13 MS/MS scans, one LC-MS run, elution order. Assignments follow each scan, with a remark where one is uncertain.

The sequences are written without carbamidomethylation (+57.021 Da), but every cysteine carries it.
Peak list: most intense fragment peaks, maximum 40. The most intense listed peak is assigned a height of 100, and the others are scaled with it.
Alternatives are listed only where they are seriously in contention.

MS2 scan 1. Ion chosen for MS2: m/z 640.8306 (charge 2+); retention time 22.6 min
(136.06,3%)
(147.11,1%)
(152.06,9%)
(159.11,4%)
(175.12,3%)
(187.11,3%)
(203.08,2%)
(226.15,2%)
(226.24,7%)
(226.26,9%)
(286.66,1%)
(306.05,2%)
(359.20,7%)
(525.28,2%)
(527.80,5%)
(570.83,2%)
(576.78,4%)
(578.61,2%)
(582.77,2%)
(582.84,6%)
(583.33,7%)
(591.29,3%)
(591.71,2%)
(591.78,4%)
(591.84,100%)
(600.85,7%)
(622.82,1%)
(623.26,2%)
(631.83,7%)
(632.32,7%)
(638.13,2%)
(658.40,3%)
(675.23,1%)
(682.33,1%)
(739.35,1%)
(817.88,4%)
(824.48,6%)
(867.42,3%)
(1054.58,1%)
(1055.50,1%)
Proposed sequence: KPYLRPS(+79.97)PSR, 99%
Modified residues: phosphorylation on S7
Formula: C54H90N17O17P
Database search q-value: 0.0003
Peak assignments:
- 175.12: y1
- 359.20: y3
- 623.26: y5
- 1055.50: y8
- 576.78: y9^2
- 226.15: b2
- 658.40: b5
- 525.28: y5-H3PO4
- 1054.58: y9-H3PO4
- 527.80: y9-H3PO4^2
- 824.48: b7-H3PO4
- 591.84: parent-H3PO4^2
- 631.83: parent-H2O^2
- 632.32: parent-NH3^2

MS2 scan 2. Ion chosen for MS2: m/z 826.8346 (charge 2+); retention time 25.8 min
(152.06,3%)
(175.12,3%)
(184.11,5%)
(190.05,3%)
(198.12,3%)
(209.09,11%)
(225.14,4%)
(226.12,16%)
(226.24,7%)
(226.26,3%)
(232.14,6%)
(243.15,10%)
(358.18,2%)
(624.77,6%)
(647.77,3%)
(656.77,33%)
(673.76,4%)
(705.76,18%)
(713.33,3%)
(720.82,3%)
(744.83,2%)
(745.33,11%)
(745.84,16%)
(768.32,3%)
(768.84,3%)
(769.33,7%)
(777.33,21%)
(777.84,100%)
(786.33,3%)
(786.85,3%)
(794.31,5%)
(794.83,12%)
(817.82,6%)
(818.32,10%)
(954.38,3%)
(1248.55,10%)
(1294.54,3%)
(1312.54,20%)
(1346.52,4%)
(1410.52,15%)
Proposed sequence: NKPGGFSSMGSM(+15.99)GS(+79.97)GR, 50%; or NKPGGFS(+79.97)SM(+15.99)GSMGSGR, 15%; or NKPGGFSSMGS(+79.97)M(+15.99)GSGR, 10%; or NKPGGFSS(+79.97)MGSM(+15.99)GSGR, 10%
The site of the modification is ambiguous.
Peak assignments (top candidate):
- 175.12: y1
- 232.14: y2
- 1410.52: y14
- 705.76: y14^2
- 243.15: b2
- 358.18: y4-H3PO4
- 954.38: y10-H3PO4
- 1312.54: y14-H3PO4
- 1346.52: y14-CH4SO
- 656.77: y14-H3PO4^2
- 673.76: y14-CH4SO^2
- 720.82: y15-H3PO4^2
- 225.14: b2-H2O
- 226.12: b2-NH3
- 777.84: parent-H3PO4^2
- 794.83: parent-CH4SO^2
- 817.82: parent-H2O^2
- 818.32: parent-NH3^2

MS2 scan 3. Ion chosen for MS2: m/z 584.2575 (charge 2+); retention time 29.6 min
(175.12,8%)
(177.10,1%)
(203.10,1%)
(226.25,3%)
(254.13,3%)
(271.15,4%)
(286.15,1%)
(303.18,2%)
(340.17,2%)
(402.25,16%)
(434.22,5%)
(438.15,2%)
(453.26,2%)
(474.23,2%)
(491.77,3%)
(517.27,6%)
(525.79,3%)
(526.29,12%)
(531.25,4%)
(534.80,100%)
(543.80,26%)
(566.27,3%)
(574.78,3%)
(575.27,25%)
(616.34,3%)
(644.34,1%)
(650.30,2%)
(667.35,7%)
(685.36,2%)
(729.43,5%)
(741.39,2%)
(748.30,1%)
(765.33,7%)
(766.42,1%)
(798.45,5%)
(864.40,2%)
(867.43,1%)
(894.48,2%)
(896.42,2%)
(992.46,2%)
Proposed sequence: TTS(+79.97)GPLGPSDR, 90%
Modified residues: phosphorylation on S3
Formula: C44H75N14O21P
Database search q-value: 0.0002
Peak assignments:
- 175.12: y1
- 474.23: y4
- 531.25: y5
- 644.34: y6
- 741.39: y7
- 203.10: b2
- 867.43: y9-H3PO4
- 434.22: y9-H3PO4^2

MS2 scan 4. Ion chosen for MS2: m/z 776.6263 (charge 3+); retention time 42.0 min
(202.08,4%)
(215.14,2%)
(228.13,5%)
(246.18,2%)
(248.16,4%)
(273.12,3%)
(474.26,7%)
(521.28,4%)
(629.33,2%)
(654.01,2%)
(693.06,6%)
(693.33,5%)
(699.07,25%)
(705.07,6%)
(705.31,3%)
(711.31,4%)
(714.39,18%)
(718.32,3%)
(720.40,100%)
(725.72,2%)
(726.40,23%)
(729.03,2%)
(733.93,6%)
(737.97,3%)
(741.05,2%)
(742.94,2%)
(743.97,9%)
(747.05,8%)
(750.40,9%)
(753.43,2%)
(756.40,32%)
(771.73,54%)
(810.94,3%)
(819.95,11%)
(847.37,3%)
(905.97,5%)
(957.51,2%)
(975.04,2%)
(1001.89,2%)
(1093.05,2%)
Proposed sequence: LNLDRS(+79.97)SGDES(+79.97)M(+15.99)EDEPETK, 35%; or LNLDRSS(+79.97)GDES(+79.97)M(+15.99)EDEPETK, 30%; or LNLDRS(+79.97)S(+79.97)GDESM(+15.99)EDEPETK, 20%
The site of the modification is ambiguous.
Peak assignments (top candidate):
- 248.16: y2
- 474.26: y4
- 718.32: y6
- 847.37: y7
- 228.13: b2
- 1001.89: y17-H3PO4^2
- 743.97: parent-H3PO4^3

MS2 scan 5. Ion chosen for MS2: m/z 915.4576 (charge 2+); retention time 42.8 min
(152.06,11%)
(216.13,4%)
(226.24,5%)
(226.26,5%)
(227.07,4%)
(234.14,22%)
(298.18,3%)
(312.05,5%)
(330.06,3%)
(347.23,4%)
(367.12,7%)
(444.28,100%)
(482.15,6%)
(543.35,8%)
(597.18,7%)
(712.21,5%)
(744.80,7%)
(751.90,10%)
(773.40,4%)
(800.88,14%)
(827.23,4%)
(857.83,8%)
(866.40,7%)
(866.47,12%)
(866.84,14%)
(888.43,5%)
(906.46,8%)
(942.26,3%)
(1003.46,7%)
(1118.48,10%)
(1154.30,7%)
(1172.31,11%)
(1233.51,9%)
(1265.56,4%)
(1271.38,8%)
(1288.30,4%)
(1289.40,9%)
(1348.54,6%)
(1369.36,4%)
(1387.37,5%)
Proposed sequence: KTPGISKSQEFET(+79.97)VAK, 30%; or KTPGISKS(+79.97)QEFETVAK, 25%
The site of the modification is ambiguous.
Peak assignments (top candidate):
- 1118.48: y9
- 800.88: y14^2
- 751.90: y14-H3PO4^2
- 866.47: parent-H3PO4^2
- 906.46: parent-H2O^2

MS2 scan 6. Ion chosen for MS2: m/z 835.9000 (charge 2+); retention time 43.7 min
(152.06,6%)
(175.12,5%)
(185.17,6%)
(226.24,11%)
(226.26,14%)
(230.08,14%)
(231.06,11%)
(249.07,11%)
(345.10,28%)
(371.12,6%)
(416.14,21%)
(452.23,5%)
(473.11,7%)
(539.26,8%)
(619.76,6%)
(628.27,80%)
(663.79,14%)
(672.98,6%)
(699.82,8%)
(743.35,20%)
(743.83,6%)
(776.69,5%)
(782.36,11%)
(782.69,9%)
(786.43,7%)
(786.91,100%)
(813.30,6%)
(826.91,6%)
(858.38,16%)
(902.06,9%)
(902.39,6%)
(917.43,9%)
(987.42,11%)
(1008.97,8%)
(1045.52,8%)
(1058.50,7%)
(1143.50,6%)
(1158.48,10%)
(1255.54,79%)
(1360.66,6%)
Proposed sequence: IVDSLKAESVES(+79.97)GEK, 35%; or IVDSLKAES(+79.97)VESGEK, 25%
The site of the modification is ambiguous.
Peak assignments (top candidate):
- 1143.50: y10
- 917.43: y9-H3PO4
- 1045.52: y10-H3PO4
- 663.79: y12-NH3^2
- 1360.66: y13-H3PO4
- 185.17: a2
- 786.91: parent-H3PO4^2

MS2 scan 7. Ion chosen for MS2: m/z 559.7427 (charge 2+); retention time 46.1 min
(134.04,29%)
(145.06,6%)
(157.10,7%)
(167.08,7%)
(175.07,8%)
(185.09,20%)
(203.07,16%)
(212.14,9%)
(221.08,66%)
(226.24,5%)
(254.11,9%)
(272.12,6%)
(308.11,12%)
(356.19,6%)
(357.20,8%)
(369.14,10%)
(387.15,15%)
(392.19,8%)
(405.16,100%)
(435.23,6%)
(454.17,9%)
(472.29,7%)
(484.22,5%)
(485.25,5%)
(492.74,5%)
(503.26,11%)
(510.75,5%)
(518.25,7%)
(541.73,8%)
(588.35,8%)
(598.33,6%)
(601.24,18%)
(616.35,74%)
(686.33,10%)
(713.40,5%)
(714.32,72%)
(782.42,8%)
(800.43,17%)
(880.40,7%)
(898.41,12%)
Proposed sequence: SGT(+79.97)KFLPSSD, 85%; or S(+79.97)GTKFLPSSD, 10%
The site of the modification is ambiguous.
Modified residues: phosphorylation on T3
Formula: C45H72N11O20P
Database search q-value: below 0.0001
Peak assignments (top candidate):
- 134.04: y1
- 221.08: y2
- 308.11: y3
- 405.16: y4
- 518.25: y5
- 145.06: b2
- 454.17: b4
- 601.24: b5
- 714.32: b6
- 898.41: b8
- 203.07: y2-H2O
- 387.15: y4-H2O
- 356.19: b4-H3PO4
- 503.26: b5-H3PO4
- 616.35: b6-H3PO4
- 713.40: b7-H3PO4
- 357.20: b7-H3PO4^2
- 800.43: b8-H3PO4
- 880.40: b8-H2O
- 484.22: b9-H2O^2
- 686.33: a6
- 510.75: parent-H3PO4^2
- 157.10: internal-PS-CO
- 167.08: internal-PS-H2O
- 175.07: internal-SS
- 185.09: internal-PS
- 254.11: internal-PSS-H2O
- 272.12: internal-PSS

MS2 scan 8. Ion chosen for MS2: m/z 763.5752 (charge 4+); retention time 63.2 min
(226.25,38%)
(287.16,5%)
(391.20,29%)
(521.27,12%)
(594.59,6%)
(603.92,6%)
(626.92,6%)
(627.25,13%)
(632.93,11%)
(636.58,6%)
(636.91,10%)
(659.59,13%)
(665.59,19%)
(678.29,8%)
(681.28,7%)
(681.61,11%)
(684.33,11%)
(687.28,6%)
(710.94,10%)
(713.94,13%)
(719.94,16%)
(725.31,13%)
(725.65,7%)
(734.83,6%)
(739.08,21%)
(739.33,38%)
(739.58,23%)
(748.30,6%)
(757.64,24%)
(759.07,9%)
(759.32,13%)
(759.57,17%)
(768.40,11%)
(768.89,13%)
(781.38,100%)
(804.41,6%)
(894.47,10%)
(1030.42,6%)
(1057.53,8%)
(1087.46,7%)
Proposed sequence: T(+79.97)NSDREFTSDHEVDGHSYLPYSSATR, 25%; or TNS(+79.97)DREFTSDHEVDGHSYLPYSSATR, 15%; or TNSDREFTS(+79.97)DHEVDGHSYLPYSSATR, 10%; or TNSDREFTSDHEVDGHS(+79.97)YLPYSSATR, 5%
The site of the modification is ambiguous.
Peak assignments (top candidate):
- 521.27: y5
- 684.33: y6
- 781.38: y7
- 391.20: y7^2
- 894.47: y8
- 1057.53: y9
- 636.58: b16^3
- 665.59: b17^3
- 719.94: b18^3
- 757.64: b19^3
- 1030.42: b18-H3PO4^2
- 739.08: parent-H3PO4^4
- 759.07: parent-H2O^4
- 759.32: parent-NH3^4
- 636.91: b16^3 M+1
- 739.33: parent-H3PO4^4 M+1
- 739.58: parent-H3PO4^4 M+2
- 759.57: parent-NH3^4 M+1

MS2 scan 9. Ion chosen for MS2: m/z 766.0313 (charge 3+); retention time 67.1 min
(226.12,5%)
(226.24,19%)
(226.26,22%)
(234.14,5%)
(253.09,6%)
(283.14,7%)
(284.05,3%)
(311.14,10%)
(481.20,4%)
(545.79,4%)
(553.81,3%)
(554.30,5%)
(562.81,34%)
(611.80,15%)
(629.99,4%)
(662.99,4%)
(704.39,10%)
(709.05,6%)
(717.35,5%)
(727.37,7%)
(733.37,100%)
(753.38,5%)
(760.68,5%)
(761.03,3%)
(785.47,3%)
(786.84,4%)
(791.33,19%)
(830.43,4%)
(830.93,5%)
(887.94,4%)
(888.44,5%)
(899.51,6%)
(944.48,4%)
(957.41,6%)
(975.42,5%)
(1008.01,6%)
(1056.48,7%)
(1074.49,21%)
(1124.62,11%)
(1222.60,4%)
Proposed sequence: FYLDHDPSVPQNGGRLS(+79.97)VSK, 75%; or FYLDHDPSVPQNGGRLSVS(+79.97)K, 15%
The site of the modification is ambiguous.
Peak assignments (top candidate):
- 234.14: y2
- 1222.60: y11
- 611.80: y11^2
- 753.38: y14^2
- 311.14: b2
- 791.33: b6
- 975.42: b8
- 1074.49: b9
- 785.47: y8-H3PO4
- 899.51: y9-H3PO4
- 1124.62: y11-H3PO4
- 562.81: y11-H3PO4^2
- 704.39: y14-H3PO4^2
- 830.43: y16-H3PO4^2
- 887.94: y17-H3PO4^2
- 944.48: y18-H3PO4^2
- 957.41: b8-H2O
- 1056.48: b9-H2O
- 283.14: a2
- 733.37: parent-H3PO4^3
- 226.12: internal-PQ
- 253.09: internal-DH
- 481.20: internal-LDHD
- 830.93: y16-H3PO4^2 M+1
- 888.44: y17-H3PO4^2 M+1

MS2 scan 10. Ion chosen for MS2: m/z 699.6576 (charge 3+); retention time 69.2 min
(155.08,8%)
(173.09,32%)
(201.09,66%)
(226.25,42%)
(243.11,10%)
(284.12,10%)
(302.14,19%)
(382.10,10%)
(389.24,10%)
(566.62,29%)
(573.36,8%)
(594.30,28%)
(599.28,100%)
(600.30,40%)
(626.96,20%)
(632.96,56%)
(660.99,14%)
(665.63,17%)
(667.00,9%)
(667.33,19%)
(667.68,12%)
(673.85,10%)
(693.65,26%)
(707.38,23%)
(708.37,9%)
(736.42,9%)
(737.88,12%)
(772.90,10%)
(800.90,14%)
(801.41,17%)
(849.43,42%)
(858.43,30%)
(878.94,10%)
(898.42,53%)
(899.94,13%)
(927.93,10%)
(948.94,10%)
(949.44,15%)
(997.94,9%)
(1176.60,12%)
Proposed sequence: AETPGS(+79.97)GAGISSEHYAILEK, 90%
Modified residues: phosphorylation on S6
Formula: C87H138N23O35P
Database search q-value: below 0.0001
Peak assignments:
- 389.24: y3
- 573.36: y5
- 736.42: y6
- 1176.60: y10
- 673.85: y12^2
- 737.88: y14^2
- 898.42: y17^2
- 599.28: y17^3
- 948.94: y18^2
- 632.96: y18^3
- 201.09: b2
- 302.14: b3
- 800.90: y16-H3PO4^2
- 849.43: y17-H3PO4^2
- 284.12: b3-H2O
- 173.09: a2
- 667.00: parent-H3PO4^3
- 693.65: parent-H2O^3
- 667.33: parent-H3PO4^3 M+1
- 801.41: y16-H3PO4^2 M+1

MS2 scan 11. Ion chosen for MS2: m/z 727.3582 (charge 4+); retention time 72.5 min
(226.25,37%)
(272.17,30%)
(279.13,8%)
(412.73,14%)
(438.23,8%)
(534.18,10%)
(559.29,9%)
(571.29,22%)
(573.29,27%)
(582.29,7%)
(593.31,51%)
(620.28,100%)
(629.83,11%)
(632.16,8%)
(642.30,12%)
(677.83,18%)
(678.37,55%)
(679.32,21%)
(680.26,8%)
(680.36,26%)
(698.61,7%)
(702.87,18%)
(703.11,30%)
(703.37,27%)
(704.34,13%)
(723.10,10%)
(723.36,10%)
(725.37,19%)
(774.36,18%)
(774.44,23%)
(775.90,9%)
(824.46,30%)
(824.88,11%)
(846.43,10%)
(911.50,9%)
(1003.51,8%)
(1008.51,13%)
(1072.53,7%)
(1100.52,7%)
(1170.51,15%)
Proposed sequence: YSYDRPLLHITPGASPLPTHNHS(+79.97)PR, 50%; or YSYDRPLLHITPGAS(+79.97)PLPTHNHSPR, 5%
The site of the modification is ambiguous.
Peak assignments (top candidate):
- 272.17: y2
- 774.36: y14^2
- 824.88: y15^2
- 1008.51: b8
- 573.29: b9^2
- 629.83: b10^2
- 680.36: b11^2
- 725.37: y14-H3PO4^2
- 775.90: y15-H3PO4^2
- 702.87: parent-H3PO4^4
- 723.10: parent-NH3^4
- 703.11: parent-H3PO4^4 M+1
- 703.37: parent-H3PO4^4 M+2

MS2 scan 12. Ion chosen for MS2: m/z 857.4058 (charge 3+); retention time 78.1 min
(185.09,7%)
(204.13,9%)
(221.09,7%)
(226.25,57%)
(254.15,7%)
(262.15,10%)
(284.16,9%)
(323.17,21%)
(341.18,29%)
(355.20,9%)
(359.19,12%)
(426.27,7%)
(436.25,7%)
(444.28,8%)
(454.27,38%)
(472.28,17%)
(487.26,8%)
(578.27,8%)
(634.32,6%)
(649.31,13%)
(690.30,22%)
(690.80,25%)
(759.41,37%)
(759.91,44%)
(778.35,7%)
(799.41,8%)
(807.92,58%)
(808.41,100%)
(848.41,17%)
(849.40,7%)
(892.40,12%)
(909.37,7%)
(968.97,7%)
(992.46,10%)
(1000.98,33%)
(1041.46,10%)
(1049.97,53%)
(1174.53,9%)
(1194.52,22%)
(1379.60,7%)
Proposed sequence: AVTSIPAIGATQS(+79.97)VGSSANEAM(+15.99)QQR, 65%; or AVTSIPAIGAT(+79.97)QSVGSSANEAM(+15.99)QQR, 20%
The site of the modification is ambiguous.
Peak assignments (top candidate):
- 578.27: y4
- 649.31: y5
- 778.35: y6
- 892.40: y7
- 1194.52: y11
- 909.37: y17^2
- 1049.97: y20^2
- 359.19: b4
- 472.28: b5
- 1000.98: y20-H3PO4^2
- 1041.46: y20-NH3^2
- 254.15: b3-H2O
- 341.18: b4-H2O
- 454.27: b5-H2O
- 444.28: a5

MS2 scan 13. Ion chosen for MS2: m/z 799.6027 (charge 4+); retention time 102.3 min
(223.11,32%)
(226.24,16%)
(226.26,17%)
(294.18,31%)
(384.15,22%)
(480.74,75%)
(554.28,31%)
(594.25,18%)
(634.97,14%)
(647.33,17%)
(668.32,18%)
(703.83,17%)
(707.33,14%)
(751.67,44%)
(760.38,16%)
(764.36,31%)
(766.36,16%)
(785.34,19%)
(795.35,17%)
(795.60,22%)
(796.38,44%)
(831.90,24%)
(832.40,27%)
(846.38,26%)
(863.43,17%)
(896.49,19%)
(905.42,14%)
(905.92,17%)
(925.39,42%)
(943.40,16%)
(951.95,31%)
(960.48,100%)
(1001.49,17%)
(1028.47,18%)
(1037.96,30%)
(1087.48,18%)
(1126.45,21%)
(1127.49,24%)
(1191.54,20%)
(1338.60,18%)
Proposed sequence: S(+79.97)RNTFVGTPCWM(+15.99)APEVMQQLHGYDFK, 55%; or SRNT(+79.97)FVGTPCWM(+15.99)APEVMQQLHGYDFK, 35%
The site of the modification is ambiguous.
Peak assignments (top candidate):
- 294.18: y2
- 766.36: y6
- 796.38: y13^2
- 831.90: y14^2
- 905.42: y15^2
- 751.67: y18^3
- 785.34: b6
- 943.40: b8
- 925.39: b8-H2O
- 795.35: parent-NH3^4
- 795.60: parent-NH3^4 M+1
- 832.40: y14^2 M+1
- 905.92: y15^2 M+1

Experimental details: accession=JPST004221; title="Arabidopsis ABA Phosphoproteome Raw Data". Organism of origin: Arabidopsis thaliana. The study tracks how the Arabidopsis phosphoproteome responds to abscisic acid over time in shoots and roots. Two-week-old wild-type Col-0 seedlings were treated with 50 µM ABA for 0, 15, 30 and 90 min, with three independent biological replicates per condition. The proteins were cleaved with trypsin. Fragment spectra were generated by HCD and measured on Q Exactive.